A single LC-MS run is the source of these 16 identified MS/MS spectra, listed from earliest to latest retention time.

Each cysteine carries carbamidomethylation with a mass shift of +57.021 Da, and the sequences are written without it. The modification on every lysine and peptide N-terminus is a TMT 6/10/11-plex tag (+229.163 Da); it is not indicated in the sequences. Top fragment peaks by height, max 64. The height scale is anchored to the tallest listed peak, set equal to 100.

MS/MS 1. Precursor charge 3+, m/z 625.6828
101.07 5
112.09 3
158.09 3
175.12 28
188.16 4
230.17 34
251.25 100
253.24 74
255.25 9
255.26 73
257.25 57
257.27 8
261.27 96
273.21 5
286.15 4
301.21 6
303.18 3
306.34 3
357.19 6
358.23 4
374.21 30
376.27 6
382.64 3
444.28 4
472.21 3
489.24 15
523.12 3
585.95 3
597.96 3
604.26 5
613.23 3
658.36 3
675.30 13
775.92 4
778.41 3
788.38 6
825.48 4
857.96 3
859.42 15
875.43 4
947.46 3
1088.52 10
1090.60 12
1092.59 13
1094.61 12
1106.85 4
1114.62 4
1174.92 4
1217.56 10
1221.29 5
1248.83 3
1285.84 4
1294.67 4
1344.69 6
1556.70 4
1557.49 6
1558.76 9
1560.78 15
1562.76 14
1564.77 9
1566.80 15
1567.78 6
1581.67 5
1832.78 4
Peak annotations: 175.12 is y1 +R | 303.18 is y2 +Q | 374.21 is y3 +A | 489.24 is y4 +D | 604.26 is y5 +D | 675.30 is y6 +A | 788.38 is y7 +I | 859.42 is y8 +A | 1088.52 is y10 +TQ | 1217.56 is y11 +E | 301.21 is b1 +A | 158.09 is y1-17 | 286.15 is y2-17 | 357.19 is y3-17 | 472.21 is y4-17 | 778.41 is b11-17(2+) | 273.21 is a1 | 101.07 is immonium Q | 112.09 is immonium R-17 | 230.17 is whole tag
Rank 1: AKETQAIADDAQR
ID confidence: 99%
Other possibilities: none
Modified residues: only the fixed ones; Error: +0.1 ppm

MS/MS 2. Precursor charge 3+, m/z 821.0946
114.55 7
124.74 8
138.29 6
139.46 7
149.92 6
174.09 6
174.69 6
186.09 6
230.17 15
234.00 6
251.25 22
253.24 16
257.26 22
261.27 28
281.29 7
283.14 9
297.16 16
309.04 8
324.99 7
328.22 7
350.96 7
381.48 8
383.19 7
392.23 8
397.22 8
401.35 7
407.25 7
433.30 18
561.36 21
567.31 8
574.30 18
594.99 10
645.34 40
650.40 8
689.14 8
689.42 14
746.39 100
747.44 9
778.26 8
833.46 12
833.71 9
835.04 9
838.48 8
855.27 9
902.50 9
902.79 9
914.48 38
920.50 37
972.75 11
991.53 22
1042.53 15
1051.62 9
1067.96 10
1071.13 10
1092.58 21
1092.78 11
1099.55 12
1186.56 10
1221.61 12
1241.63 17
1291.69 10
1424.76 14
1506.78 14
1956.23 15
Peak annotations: 433.30 is y2 +GK | 561.36 is y3 +Q | 689.42 is y4 +Q | 833.46 is y6 +SG | 920.50 is y7 +S | 991.53 is y8 +A | 1092.58 is y9 +T | 1291.69 is y11 +AQ | 574.30 is b3 +ETN | 645.34 is b4 +A | 746.39 is b5 +T | 914.48 is b7 +PA | 1042.53 is b8 +Q | 1099.55 is b9 +G | 1241.63 is b11 +AA | 902.50 is y7-18 | 186.09 is internal NA | 297.16 is internal PAQ | 230.17 is whole tag
Rank 1: ETNATPAQGAAQTASSGQQGK
ID confidence: 99%
Other possibilities: none
Modified residues: only the fixed ones; Error: +0.4 ppm; From protein: Uncharacterized protein (MGAL_10B064973, A0A8B6EXX4); Protein positions: 8-28

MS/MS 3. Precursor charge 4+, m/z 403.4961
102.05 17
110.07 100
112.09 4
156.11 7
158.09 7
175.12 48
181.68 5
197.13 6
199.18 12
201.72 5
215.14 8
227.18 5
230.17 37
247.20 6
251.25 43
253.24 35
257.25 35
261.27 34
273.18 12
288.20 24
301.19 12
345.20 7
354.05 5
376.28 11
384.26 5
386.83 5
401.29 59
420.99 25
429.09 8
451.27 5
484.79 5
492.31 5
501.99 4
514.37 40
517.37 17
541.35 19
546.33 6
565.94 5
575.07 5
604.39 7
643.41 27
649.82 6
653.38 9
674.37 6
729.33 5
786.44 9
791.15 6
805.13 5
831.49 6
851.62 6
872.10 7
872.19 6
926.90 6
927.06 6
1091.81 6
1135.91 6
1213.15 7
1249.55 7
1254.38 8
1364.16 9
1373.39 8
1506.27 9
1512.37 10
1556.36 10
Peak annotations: 175.12 is y1 +R | 288.20 is y2 +L | 401.29 is y3 +L | 514.37 is y4 +I | 643.41 is y5 +E | 345.20 is b1 +D | 831.49 is b3 +KE | 484.79 is b4(2+) +H | 158.09 is y1-17 | 384.26 is y3-17 | 653.38 is b7-18(2+) | 102.05 is immonium E | 110.07 is immonium H | 112.09 is immonium R-17 | 230.17 is whole tag
Rank 1: DKEHEILLR
ID confidence: 99%
Other possibilities: none
Modified residues: only the fixed ones; Error: -0.3 ppm; From protein: Uncharacterized protein (MGAL_10B085154, A0A8B6C705); Protein positions: 49-57

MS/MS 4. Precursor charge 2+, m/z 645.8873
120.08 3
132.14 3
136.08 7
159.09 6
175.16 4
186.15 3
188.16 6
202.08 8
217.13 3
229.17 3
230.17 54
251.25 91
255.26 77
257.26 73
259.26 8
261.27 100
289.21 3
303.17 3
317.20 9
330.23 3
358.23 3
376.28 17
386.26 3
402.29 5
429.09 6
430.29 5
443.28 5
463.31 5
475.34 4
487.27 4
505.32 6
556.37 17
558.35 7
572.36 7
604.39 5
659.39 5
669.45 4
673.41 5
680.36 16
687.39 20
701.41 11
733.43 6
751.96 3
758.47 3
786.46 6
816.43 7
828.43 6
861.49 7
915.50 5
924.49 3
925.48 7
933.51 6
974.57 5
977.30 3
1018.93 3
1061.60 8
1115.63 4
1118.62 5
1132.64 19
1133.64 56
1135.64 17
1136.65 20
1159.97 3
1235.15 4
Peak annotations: 376.28 is y1 +K | 505.32 is y2 +E | 604.39 is y3 +V | 733.43 is y4 +E | 861.49 is y5 +Q | 974.57 is y6 +I | 317.20 is b1 +S | 430.29 is b2 +I | 558.35 is b3 +Q | 687.39 is b4 +E | 786.46 is b5 +V | 915.50 is b6 +E | 289.21 is a1 | 402.29 is a2 | 659.39 is a4 | 230.17 is whole tag
Rank 1: SIQEVEK
ID confidence: 90%
Other possibilities: none
Modified residues: only the fixed ones; Error: +0.3 ppm; From protein: Exosome RNA helicase MTR4 (MGAL_10B002347, A0A8B6GN42); Protein positions: 748-754

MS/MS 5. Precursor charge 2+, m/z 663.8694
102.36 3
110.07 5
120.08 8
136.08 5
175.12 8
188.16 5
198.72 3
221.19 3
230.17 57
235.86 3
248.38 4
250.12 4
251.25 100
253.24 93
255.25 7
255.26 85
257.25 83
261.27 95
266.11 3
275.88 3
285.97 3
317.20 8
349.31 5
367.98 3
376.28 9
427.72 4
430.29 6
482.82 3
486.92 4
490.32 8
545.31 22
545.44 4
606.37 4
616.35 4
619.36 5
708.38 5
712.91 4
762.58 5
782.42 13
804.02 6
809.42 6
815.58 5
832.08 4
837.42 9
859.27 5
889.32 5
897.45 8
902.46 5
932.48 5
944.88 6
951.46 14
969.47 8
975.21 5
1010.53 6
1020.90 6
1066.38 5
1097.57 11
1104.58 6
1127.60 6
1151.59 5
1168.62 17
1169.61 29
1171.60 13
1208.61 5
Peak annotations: 376.28 is y1 +K | 490.32 is y2 +N | 619.36 is y3 +E | 782.42 is y4 +Y | 897.45 is y5 +D | 1010.53 is y6 +L | 317.20 is b1 +S | 430.29 is b2 +L | 545.31 is b3 +D | 708.38 is b4 +Y | 837.42 is b5 +E | 951.46 is b6 +N | 809.42 is a5 | 136.08 is immonium Y | 230.17 is whole tag
Rank 1: SLDYENK
ID confidence: 90%
Other possibilities: none
Modified residues: only the fixed ones; Error: +0.7 ppm; From protein: Glycerol-3-phosphate dehydrogenase (MGAL_10B063927, A0A8B6FJG6); Protein positions: 733-739

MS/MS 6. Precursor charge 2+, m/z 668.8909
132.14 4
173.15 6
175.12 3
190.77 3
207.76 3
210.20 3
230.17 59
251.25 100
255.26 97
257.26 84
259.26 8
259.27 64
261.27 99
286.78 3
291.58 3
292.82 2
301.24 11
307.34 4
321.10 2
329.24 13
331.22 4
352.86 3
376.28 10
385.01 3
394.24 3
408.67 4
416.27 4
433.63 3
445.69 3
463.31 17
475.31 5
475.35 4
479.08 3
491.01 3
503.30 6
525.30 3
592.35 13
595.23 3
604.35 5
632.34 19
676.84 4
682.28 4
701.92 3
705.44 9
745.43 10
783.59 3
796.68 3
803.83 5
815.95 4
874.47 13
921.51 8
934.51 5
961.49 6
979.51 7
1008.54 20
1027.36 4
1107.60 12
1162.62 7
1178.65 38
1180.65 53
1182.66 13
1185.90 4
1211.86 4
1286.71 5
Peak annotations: 376.28 is y1 +K | 463.31 is y2 +S | 592.35 is y3 +E | 705.44 is y4 +L | 921.51 is y6 +SE | 1008.54 is y7 +S | 329.24 is b1 +V | 416.27 is b2 +S | 503.30 is b3 +S | 632.34 is b4 +E | 745.43 is b5 +L | 874.47 is b6 +E | 301.24 is a1 | 475.31 is a3 | 604.35 is a4 | 230.17 is whole tag
Rank 1: VSSELESK
ID confidence: 99%
Other possibilities: none
Modified residues: only the fixed ones; Error: +1.6 ppm; From protein: C-type lectin domain-containing protein (MGAL_10B069131, A0A8B6EJ95); Protein positions: 91-98

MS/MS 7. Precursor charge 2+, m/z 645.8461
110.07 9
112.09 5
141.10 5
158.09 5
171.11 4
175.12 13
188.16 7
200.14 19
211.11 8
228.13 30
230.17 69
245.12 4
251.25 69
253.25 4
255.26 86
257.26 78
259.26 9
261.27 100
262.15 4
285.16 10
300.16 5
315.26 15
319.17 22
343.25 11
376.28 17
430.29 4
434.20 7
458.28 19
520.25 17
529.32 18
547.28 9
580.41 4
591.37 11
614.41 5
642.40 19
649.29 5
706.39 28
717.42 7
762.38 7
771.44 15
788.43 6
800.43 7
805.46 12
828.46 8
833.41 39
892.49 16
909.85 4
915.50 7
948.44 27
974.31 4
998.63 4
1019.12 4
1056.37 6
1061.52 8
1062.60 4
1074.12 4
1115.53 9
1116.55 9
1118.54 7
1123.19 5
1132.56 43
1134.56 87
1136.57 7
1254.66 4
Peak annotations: 175.12 is y1 +R | 262.15 is y2 +S | 520.25 is y5 +GSN | 649.29 is y6 +E | 762.38 is y7 +L | 833.41 is y8 +A | 948.44 is y9 +D | 343.25 is b1 +I | 458.28 is b2 +D | 529.32 is b3 +A | 642.40 is b4 +L | 771.44 is b5 +E | 828.46 is b6 +G | 915.50 is b7 +S | 158.09 is y1-17 | 245.12 is y2-17 | 315.26 is a1 | 430.29 is a2 | 614.41 is a4 | 300.16 is internal DAL | 112.09 is immonium R-17 | 230.17 is whole tag
Rank 1: IDALEGSNSR
ID confidence: 99%
Other possibilities: none
Modified residues: only the fixed ones; Error: -0.1 ppm

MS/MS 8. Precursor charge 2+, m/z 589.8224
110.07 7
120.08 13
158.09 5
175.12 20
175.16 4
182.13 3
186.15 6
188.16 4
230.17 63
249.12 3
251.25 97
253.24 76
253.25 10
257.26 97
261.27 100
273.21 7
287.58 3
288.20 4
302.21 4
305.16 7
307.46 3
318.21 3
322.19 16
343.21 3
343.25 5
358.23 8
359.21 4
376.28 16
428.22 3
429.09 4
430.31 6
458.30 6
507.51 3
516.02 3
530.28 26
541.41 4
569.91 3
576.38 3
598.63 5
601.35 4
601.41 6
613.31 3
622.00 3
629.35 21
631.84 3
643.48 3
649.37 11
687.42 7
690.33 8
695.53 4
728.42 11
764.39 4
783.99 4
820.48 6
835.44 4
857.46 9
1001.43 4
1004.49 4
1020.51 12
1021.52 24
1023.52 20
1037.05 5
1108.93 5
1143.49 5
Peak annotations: 175.12 is y1 +R | 322.19 is y2 +F | 649.37 is y5 +VVE | 764.39 is y6 +D | 835.44 is y7 +A | 530.28 is b3 +NAD | 629.35 is b4 +V | 728.42 is b5 +V | 857.46 is b6 +E | 158.09 is y1-17 | 305.16 is y2-17 | 601.35 is a4 | 120.08 is immonium F | 230.17 is whole tag
Rank 1: NADVVEFR
ID confidence: 99%
Other possibilities: none
Modified residues: only the fixed ones; Error: +0.7 ppm

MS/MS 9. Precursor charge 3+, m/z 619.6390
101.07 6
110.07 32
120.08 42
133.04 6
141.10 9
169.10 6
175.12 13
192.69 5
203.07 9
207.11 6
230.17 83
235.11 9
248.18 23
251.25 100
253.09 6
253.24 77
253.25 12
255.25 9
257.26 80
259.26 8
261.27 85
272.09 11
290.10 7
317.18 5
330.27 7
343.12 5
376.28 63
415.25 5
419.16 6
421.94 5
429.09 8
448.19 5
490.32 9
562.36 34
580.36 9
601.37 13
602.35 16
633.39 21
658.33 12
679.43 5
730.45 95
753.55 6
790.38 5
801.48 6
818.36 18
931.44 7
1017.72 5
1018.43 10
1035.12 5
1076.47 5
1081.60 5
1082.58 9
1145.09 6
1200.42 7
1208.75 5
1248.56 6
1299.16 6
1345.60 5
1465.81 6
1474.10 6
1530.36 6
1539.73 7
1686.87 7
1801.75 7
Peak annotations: 376.28 is y1 +K | 580.36 is y3 +GF | 679.43 is y4 +V | 415.25 is b2 +AN | 658.33 is b4 +QD | 818.36 is b5 +C | 1018.43 is b7 +AE | 562.36 is y3-18 | 101.07 is immonium Q | 120.08 is immonium F | 133.04 is immonium C(cam) | 230.17 is whole tag
Rank 1: ANQDCAECVGFK
ID confidence: 90%
Other possibilities: none
Modified residues: only the fixed ones; Error: -0.6 ppm; From protein: Integrin beta (MGAL_10B063818, A0A8B6D8N2); Protein positions: 825-836

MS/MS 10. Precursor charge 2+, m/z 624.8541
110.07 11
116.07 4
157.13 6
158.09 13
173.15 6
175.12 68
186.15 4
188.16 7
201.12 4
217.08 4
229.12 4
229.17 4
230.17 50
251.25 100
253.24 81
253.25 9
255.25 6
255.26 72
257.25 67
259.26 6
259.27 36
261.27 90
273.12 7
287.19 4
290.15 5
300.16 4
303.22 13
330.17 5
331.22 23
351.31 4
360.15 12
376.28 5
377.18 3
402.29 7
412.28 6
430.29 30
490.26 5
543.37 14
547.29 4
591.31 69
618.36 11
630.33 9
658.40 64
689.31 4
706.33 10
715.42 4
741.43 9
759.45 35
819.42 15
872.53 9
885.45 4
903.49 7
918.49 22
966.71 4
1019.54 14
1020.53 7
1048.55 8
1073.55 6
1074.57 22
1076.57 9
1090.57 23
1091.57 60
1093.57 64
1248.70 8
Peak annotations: 175.12 is y1 +R | 290.15 is y2 +D | 377.18 is y3 +S | 490.26 is y4 +L | 591.31 is y5 +T | 706.33 is y6 +D | 819.42 is y7 +I | 918.49 is y8 +V | 331.22 is b1 +T | 430.29 is b2 +V | 543.37 is b3 +I | 658.40 is b4 +D | 759.45 is b5 +T | 872.53 is b6 +L | 158.09 is y1-17 | 273.12 is y2-17 | 360.15 is y3-17 | 689.31 is y6-17 | 412.28 is b2-18 | 741.43 is b5-18 | 303.22 is a1 | 402.29 is a2 | 1248.70 is precursor | 330.17 is internal IDT | 230.17 is whole tag
Rank 1: TVIDTLSDR
ID confidence: 99%
Other possibilities: none
Modified residues: only the fixed ones; Error: +1.0 ppm; From protein: 2-oxoglutarate dehydrogenase, mitochondrial (MGAL_10B090584, A0A8B6D0A9); Protein positions: 267-275

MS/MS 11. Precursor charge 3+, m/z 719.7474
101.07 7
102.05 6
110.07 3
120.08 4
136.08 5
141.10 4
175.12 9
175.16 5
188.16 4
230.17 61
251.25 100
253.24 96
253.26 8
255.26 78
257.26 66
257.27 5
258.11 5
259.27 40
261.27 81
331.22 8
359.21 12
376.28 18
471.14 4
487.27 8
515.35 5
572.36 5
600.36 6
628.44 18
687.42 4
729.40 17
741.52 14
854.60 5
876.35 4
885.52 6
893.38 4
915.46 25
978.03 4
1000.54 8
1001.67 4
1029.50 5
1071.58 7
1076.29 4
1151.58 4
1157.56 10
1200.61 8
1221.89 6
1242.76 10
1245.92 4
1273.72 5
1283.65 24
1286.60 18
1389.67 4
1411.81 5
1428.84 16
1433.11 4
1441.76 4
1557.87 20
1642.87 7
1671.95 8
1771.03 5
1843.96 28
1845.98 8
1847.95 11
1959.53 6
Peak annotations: 376.28 is y1 +K | 1242.76 is y8 | 1428.84 is y10 +GE | 1557.87 is y11 +E | 359.21 is b1 +E | 487.27 is b2 +Q | 600.36 is b3 +L | 729.40 is b4 +E | 915.46 is b6 +GE | 1029.50 is b7 +N | 1157.56 is b8 +Q | 1286.60 is b9 +E | 515.35 is y2-17 | 628.44 is y3-17 | 741.52 is y4-17 | 854.60 is y5-17 | 1411.81 is y10-17 | 331.22 is a1 | 572.36 is a3 | 101.07 is immonium Q | 102.05 is immonium E | 230.17 is whole tag
Rank 1: EQLEGENQELIIRK
ID confidence: 99%
Other possibilities: none
Modified residues: only the fixed ones; Error: -0.1 ppm; From protein: Rootletin (MGAL_10B030738, A0A8B6DTX0); Protein positions: 967-980

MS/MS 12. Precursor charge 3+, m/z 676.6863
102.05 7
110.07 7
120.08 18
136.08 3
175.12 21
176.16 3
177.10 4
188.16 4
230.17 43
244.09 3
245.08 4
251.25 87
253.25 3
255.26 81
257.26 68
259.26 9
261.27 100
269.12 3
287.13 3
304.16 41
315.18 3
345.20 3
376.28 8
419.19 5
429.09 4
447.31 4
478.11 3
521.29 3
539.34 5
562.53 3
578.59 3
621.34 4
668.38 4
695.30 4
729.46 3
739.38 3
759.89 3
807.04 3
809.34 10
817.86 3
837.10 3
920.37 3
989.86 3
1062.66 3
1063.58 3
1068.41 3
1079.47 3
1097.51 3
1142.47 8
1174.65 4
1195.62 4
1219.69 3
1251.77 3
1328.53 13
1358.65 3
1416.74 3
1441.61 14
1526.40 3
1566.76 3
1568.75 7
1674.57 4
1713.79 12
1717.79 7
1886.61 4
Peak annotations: 175.12 is y1 +R | 304.16 is y2 +E | 419.19 is y3 +D | 695.30 is y5 +FE | 809.34 is y6 +N | 1142.47 is y9 +GFE | 1328.53 is y11 +GE | 1441.61 is y12 +L | 287.13 is y2-17 | 920.37 is y7-18 | 244.09 is internal GEG | 102.05 is immonium E | 120.08 is immonium F | 230.17 is whole tag
Rank 1: KLGEGFENFEDER
ID confidence: 99%
Other possibilities: none
Modified residues: only the fixed ones; Error: +0.2 ppm; From protein: Intraflagellar transport protein 43 (MGAL_10B088271, A0A8B6H4N7); Protein positions: 80-92

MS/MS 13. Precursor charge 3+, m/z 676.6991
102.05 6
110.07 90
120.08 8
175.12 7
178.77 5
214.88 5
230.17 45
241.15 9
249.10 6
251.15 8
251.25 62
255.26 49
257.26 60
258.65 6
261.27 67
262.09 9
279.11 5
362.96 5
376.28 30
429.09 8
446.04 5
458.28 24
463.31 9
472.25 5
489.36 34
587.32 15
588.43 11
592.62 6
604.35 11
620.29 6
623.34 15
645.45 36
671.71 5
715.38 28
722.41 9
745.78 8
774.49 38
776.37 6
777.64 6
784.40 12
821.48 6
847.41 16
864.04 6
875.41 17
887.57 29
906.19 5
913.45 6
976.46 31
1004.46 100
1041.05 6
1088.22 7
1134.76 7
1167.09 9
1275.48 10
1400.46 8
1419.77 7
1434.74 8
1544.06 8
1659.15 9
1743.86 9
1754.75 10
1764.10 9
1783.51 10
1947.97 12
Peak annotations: 376.28 is y1 +K | 489.36 is y2 +L | 588.43 is y3 +V | 645.45 is y4 +G | 774.49 is y5 +E | 887.57 is y6 +L | 458.28 is b2 +LD | 587.32 is b3 +E | 715.38 is b4 +Q | 875.41 is b5 +C | 1004.46 is b6 +E | 847.41 is a5 | 976.46 is a6 | 251.15 is internal HL | 102.05 is immonium E | 110.07 is immonium H | 230.17 is whole tag
Rank 1: LDEQCEHLEGVLK
ID confidence: 99%
Other possibilities: none
Modified residues: only the fixed ones; Error: -0.4 ppm

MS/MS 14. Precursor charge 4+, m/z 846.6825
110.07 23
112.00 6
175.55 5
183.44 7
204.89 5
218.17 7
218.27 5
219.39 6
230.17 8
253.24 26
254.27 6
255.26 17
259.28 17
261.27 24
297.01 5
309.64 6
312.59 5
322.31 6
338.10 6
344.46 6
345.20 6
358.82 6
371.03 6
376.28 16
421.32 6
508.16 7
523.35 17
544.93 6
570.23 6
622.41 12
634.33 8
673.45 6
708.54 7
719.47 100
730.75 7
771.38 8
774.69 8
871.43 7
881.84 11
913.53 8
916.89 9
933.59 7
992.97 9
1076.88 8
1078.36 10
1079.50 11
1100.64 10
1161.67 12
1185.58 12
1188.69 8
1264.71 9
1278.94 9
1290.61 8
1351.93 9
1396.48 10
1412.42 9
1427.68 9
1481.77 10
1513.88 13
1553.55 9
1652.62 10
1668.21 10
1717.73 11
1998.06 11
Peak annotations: 376.28 is y1 +K | 523.35 is y2 +F | 622.41 is y3 +V | 719.47 is y4 +P | 933.59 is y6 +TL | 1161.67 is y9 +GGN | 345.20 is b1 +D | 1185.58 is b8 | 1427.68 is b10 +IE | 110.07 is immonium H | 230.17 is whole tag
Rank 1: DQRDPTQDIEIEQQHCGGNTLPVFK
ID confidence: 90%
Other possibilities: none
Modified residues: only the fixed ones; Error: +0.8 ppm; From protein: DUF4590 domain-containing protein (MGAL_10B080377, A0A8B6GM98); Protein positions: 530-554

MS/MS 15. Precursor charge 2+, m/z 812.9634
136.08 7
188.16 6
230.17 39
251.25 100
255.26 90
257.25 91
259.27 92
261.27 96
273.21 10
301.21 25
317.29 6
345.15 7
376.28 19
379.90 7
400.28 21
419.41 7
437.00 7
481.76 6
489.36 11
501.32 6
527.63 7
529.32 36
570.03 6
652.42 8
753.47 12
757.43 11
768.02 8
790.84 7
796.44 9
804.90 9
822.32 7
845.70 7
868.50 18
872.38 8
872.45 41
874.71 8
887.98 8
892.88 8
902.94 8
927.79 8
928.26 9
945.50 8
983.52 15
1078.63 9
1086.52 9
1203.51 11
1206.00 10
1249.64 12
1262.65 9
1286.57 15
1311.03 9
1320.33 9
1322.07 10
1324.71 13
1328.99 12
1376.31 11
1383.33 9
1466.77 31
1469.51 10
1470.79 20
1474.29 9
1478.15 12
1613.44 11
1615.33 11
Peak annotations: 376.28 is y1 +K | 489.36 is y2 +L | 652.42 is y3 +Y | 753.47 is y4 +T | 868.50 is y5 +D | 983.52 is y6 +D | 1324.71 is y9 +VEL | 301.21 is b1 +A | 400.28 is b2 +V | 529.32 is b3 +E | 757.43 is b5 +LD | 872.45 is b6 +D | 1249.64 is b9 +TYL | 273.21 is a1 | 501.32 is a3 | 136.08 is immonium Y | 230.17 is whole tag
Rank 1: AVELDDTYLK
ID confidence: 99%
Other possibilities: none
Modified residues: only the fixed ones; Error: -0.2 ppm; From protein: DnaJ homolog subfamily C member 7 (MGAL_10B065994, A0A8B6FTQ0); Protein positions: 306-315

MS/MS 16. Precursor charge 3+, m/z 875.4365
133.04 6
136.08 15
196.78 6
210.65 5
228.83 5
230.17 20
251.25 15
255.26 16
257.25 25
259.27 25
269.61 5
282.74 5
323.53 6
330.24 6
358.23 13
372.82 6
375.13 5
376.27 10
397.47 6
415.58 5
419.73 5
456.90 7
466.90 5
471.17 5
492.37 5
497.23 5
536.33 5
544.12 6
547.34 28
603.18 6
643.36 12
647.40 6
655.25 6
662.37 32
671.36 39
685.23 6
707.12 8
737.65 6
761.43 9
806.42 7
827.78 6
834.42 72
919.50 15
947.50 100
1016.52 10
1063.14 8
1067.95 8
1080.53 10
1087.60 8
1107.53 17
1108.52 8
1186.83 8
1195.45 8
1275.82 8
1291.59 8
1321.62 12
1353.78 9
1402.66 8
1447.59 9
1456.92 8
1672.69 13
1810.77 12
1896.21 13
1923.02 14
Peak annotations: 376.27 is y1 +K | 547.34 is y3 +GN | 662.37 is y4 +D | 761.43 is y5 +V | 358.23 is b1 +Q | 671.36 is b4 +PSE | 834.42 is b5 +Y | 947.50 is b6 +I | 1107.53 is b7 +C | 1321.62 is b9 +VD | 330.24 is a1 | 643.36 is a4 | 806.42 is a5 | 919.50 is a6 | 375.13 is internal CVD | 133.04 is immonium C(cam) | 136.08 is immonium Y | 230.17 is whole tag
Rank 1: QPSEYICVDENLDAVDGNK
ID confidence: 99%
Other possibilities: none
Modified residues: only the fixed ones; Error: +1.3 ppm; From protein: Short-chain collagen C4 (MGAL_10B069636, A0A8B6GXX8); Protein positions: 132-150

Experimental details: Sample source (organism): Mytilus galloprovincialis. Sample conditions: run type: fraction series; material: gills; mixed conditions: control, solvent control (acetone) and TDCPP 10 µg/L at 7 and 28 days; extract: high pH reversed-phase peptide fraction; fraction: fraction 3. The enzyme used for digestion was trypsin. Mass spectrometer: LTQ Orbitrap Elite.